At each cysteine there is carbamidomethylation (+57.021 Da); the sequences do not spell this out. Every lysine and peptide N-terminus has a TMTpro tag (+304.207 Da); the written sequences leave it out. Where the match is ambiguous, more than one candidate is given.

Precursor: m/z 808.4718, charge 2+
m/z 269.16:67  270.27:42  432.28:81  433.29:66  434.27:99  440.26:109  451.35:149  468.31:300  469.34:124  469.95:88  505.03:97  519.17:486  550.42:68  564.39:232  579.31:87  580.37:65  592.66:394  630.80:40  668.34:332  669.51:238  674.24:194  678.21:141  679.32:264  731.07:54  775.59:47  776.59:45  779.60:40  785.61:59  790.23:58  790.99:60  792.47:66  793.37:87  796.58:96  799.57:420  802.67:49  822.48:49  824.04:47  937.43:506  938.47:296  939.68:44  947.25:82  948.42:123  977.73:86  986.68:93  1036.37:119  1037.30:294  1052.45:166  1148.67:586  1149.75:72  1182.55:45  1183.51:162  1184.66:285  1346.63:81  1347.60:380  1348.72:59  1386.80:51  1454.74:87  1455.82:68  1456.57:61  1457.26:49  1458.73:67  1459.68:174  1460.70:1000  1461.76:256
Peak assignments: 451.35 y1, 564.39 y2, 679.32 y3, 792.47 y4, 1148.67 y7, 468.31 b1, 937.43 b5, 1052.45 b6, 434.27 y1-NH3, 775.59 y4-NH3, 440.26 a1, 799.57 parent-H2O(2+), 469.34 b1 iso1, 938.47 b5 iso1, 1149.75 y7 iso1
Sequence: YPCVLDLK (0.98)
Elemental formula: C62[13C]14H124N12[15N]4O19S; Calculated monoisotopic mass: 1614.9300 Da; Explained intensity: 34%; Bonds covered: 5 of 7; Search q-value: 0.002; Observed mass: 1614.929 Da

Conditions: The specimen is from Homo sapiens. Experimental condition: material: cultured cells; health: pancreatic ductal adenocarcinoma (KRAS mutant); extract: total peptides (global proteome); multiplexed conditions: SCH772984 1 uM vs vehicle (DMSO), 1 h and 24 h; fraction: 15. Enzymatic digestion was performed using trypsin. Instrument used: Orbitrap Fusion Lumos. Fragmentation used: CID. The fragment scans are low resolution (about ±0.5 m/z).